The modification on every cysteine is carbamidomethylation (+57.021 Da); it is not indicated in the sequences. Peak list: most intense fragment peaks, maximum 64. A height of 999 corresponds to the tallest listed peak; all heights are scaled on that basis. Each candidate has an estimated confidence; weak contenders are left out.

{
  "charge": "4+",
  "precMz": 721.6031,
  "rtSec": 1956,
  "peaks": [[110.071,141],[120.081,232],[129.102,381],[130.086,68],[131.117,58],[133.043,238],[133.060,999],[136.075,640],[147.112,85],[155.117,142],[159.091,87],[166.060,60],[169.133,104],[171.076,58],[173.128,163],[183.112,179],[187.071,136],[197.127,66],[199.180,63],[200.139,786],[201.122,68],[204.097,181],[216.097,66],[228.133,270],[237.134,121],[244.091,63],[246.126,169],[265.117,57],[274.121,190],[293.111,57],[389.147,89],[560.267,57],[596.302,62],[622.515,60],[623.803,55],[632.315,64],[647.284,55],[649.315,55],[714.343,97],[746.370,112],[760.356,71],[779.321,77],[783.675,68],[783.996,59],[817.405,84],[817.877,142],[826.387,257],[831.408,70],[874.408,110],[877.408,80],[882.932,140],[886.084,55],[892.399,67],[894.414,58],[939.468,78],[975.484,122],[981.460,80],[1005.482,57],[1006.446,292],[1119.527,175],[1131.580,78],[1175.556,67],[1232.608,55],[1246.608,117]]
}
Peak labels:
- 133.043: imm(C(cam))
- 133.060: y1
- 136.075: imm(Y)
- 169.133: internal PV-CO
- 187.071: y2-NH3
- 197.127: internal PV
- 200.139: a2
- 204.097: y2
- 216.097: internal NE-CO
- 228.133: b2
- 244.091: internal NE
- 246.126: internal LC-CO
- 265.117: internal YE-CO
- 274.121: internal LC
- 293.111: internal YE
- 389.147: internal CLD
- 560.267: b9²⁺
- 623.803: y11-NH3²⁺
- 632.315: y11²⁺
- 714.343: b6
- 746.370: y13²⁺
- 817.877: y14-NH3²⁺
- 826.387: y14²⁺
- 874.408: y15-NH3²⁺
- 877.408: b7
- 882.932: y15²⁺
- 886.084: y22³⁺
- 939.468: y16²⁺
- 1006.446: b8
- 1119.527: b9
- 1232.608: b10
- 1246.608: y11-NH3
ID: NLNEKDYELLCLDGTRKPVEEYAN, probability 90%
Backbone bonds with an ion: 10 of 23 | Source protein: Serotransferrin (TF, P02787) | Protein positions: 572-595 | Species: Homo sapiens | Precursor neutral mass: 2882.383 Da | Order not shown by the fragments: N1-L2, N3-D6, L12-D13, G14-Y22

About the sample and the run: Sampled organism(s): Homo sapiens. Experimental condition: material: urine; clinical group: healthy; extract: protein fraction (ultrafiltration retentate, digested); fraction: fraction 7-9; method: LC-MS/MS, Q Exactive. The experiment used HCD for fragmentation.